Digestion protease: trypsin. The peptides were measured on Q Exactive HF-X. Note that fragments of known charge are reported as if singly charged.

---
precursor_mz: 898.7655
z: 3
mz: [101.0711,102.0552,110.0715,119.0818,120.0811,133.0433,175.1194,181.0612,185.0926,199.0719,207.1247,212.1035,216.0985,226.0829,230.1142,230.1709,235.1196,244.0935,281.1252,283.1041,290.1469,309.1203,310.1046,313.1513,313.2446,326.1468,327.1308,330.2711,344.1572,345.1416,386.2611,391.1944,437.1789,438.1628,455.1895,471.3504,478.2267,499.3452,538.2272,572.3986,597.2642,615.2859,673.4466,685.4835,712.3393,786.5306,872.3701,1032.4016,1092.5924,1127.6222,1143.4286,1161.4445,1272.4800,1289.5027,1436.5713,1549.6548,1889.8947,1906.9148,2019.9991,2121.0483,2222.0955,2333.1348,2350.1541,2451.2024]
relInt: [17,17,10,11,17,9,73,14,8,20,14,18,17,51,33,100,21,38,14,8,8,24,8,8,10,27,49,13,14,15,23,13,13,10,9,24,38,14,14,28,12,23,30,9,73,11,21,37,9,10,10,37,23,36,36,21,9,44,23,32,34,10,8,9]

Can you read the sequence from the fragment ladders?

A neutral mass of 2693.275 Da follows from the precursor at m/z 898.7655 with charge 3+.

From the C-terminus, the y series, with water plus one proton (19.018) as its origin:
y1 175.1194: +156.1016 = R
y2 290.1469: +115.0275 = D
y3 391.1944: +101.0475 = T
y4 478.2267: +87.0323 = S
y5 615.2859: +137.0592 = H
y6 712.3393: +97.0534 = P
y7 872.3701: +160.0308 = C(+57.02)
y8 1032.4016: +160.0315 = C(+57.02)
y9 1161.4445: +129.0429 = E
y10 1289.5027: +128.0582 = Q
y11 1436.5713: +147.0686 = F
y12 1549.6548: +113.0835 = L/I
y13 1906.9148: +357.2600 = K(+229.16)
y14 2019.9991: +113.0843 = L/I
y15 2121.0483: +101.0492 = T
y16 2222.0955: +101.0472 = T
y17 2350.1541: +128.0586 = Q
y18 2451.2024: +101.0483 = T
From: last y ion; to: whole peptide (MH+); difference: 243.08 = perhaps D + Q, or E + N (order unknown)

b ladder from the N-terminus, baseline proton = 1.007:
b2 244.0935: +243.0862 = perhaps D + Q, or E + N, or G + W (order unknown)
b3 345.1416: +101.0481 = T

What the steps support is [243.0862]TQTTLK(tmt)LFQEC(cam)C(cam)PHSTDR; they leave the rest open. Read L as L or I.

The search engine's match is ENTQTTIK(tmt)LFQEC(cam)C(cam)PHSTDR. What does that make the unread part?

- EN: calculated 243.086, observed 243.0862
Calculated mass 2693.274 Da; observed 2693.275 Da.

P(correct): 0.99
Peak identities: whole tag 230.1709 | y1 175.1194 | y6 712.3393 | b2-H2O 226.0829 | b3-H2O 327.1308 | y13 1906.9148 | y4 478.2267 | b2 244.0935 | y8 1032.4016 | y9 1161.4445 | y11 1436.5713 | y10 1289.5027 | y16 2222.0955 | internal TQ 230.1142 | y15 2121.0483 | internal TTIK(tmt) 673.4466 | internal TIK(tmt) 572.3986 | internal HST 326.1468 | internal IK(tmt) 471.3504 | y10-NH3 1272.4800 | y5 615.2859 | y14 2019.9991 | internal PH 235.1196 | y7 872.3701 | y12 1549.6548 | internal TQ-H2O 212.1035 | imm F 120.0811 | imm Q 101.0711 | a2 216.0985 | a1 102.0552 | b3 345.1416 | internal NTQ 344.1572 | internal PHSTD 538.2272 | internal PH-CO 207.1247 | y3 391.1944 | imm H 110.0715 | y17-NH3 2333.1348 | b8-H2O 1127.6222 | y9-H2O 1143.4286 | y13-NH3 1889.8947 | imm C(cam) 133.0433 | y18 2451.2024 | b4-H2O 455.1895 | internal TIK(tmt)L 685.4835 | y17 2350.1541 | y2 290.1469